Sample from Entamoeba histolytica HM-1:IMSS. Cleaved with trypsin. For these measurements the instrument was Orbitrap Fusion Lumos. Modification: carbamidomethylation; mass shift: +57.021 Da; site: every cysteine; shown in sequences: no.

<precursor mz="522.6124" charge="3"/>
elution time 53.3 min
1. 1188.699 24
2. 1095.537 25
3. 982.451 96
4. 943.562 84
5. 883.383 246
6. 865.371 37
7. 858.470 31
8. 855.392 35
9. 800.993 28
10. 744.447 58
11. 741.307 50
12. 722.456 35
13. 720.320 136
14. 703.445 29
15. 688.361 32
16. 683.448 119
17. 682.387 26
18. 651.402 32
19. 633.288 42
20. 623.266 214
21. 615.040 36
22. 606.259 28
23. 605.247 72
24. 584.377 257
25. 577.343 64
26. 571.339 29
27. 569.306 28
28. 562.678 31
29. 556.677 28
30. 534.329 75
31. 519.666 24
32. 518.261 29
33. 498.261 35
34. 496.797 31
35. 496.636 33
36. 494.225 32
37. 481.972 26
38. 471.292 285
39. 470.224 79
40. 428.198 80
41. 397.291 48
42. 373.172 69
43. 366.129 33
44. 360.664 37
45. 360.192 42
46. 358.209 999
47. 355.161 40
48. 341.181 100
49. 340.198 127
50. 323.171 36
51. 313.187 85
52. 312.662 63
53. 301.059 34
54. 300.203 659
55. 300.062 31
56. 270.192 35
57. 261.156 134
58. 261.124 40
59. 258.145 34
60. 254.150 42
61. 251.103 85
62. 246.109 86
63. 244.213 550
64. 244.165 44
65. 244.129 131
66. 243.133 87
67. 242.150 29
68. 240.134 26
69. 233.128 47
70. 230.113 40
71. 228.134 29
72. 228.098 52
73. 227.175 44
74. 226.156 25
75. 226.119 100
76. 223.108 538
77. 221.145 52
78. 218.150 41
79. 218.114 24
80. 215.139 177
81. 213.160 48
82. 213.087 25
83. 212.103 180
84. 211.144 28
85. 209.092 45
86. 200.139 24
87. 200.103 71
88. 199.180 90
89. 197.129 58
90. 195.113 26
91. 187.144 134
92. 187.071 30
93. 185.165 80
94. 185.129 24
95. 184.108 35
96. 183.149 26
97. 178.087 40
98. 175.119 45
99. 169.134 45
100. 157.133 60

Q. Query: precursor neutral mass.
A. Applying (m/z − 1.00728) × 3 yields 1564.815 Da.

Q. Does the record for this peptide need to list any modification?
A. No reportable modification.

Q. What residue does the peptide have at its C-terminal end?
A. K, that is, lysine.

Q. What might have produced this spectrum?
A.
  SYDKEPYVILPNK (prob. 0.99)

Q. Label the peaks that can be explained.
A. 358.209 y3, 223.108 a2, 471.292 y4, 584.377 y5, 883.383 b7, 623.266 b5, 212.103 int PN, 720.320 b6, 261.156 y2, 244.129 y2-17, 340.198 y3-18, 683.448 y6, 341.181 y3-17, 982.451 b8, 199.180 int IL-28, 251.103 b2, 943.562 y8, 185.165 int VI-28, 470.224 int DKEP, 373.172 int DKE, 213.160 int VI, 233.128 int PY-28, 227.175 int IL, 360.192 int PYV, 355.161 int DKE-18, 261.124 int PY, 360.664 b6(2+), 865.371 b7-18, 855.392 a7, 184.108 int PN-28, 258.145 int KE, 366.129 b3, 494.225 b4, 518.261 int KEPY, 211.144 int LP, 240.134 int KE-18, 183.149 int LP-28, 1095.537 b9

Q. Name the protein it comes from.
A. Uncharacterized protein (EHI_047800, C4M7X1), residues 170 to 182.